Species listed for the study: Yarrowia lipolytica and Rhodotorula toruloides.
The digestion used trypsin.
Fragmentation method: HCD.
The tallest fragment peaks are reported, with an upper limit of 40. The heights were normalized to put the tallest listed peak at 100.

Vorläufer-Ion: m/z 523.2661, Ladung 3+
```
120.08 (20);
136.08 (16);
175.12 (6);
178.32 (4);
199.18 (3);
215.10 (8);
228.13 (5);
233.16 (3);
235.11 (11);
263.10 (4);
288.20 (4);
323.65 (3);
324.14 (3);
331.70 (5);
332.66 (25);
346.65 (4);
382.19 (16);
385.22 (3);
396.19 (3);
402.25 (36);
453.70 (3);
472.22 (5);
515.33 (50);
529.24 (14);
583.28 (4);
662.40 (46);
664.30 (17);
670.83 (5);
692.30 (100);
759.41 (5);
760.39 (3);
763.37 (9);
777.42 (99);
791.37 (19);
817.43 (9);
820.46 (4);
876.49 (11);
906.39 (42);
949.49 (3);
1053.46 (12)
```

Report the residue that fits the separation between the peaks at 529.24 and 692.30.
Here the gap is 163.06, a match for tyrosine (Y) with its residue mass of 163.06.

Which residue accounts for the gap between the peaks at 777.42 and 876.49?
Observed 99.07, residue mass 99.07, matched to valine (V).

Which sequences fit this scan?
GREEGYVDFLNIR
Conf.: secure, 99%

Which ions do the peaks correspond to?
imm. F = 120.08 | imm. Y = 136.08 | y1 = 175.12 | int(VD) = 215.10 | int(LN) = 228.13 | int(DF-28) = 235.11 | int(DF) = 263.10 | y2 = 288.20 | y5^2 = 331.70 | b6^2 = 346.65 | y3-17 = 385.22 | b7^2 = 396.19 | y3 = 402.25 | b8^2 = 453.70 | b4 = 472.22 | y4 = 515.33 | b5 = 529.24 | y5 = 662.40 | a6 = 664.30 | b6 = 692.30 | y6-18 = 759.41 | a7 = 763.37 | y6 = 777.42 | b7 = 791.37 | y7 = 876.49 | b8 = 906.39 | b9 = 1053.46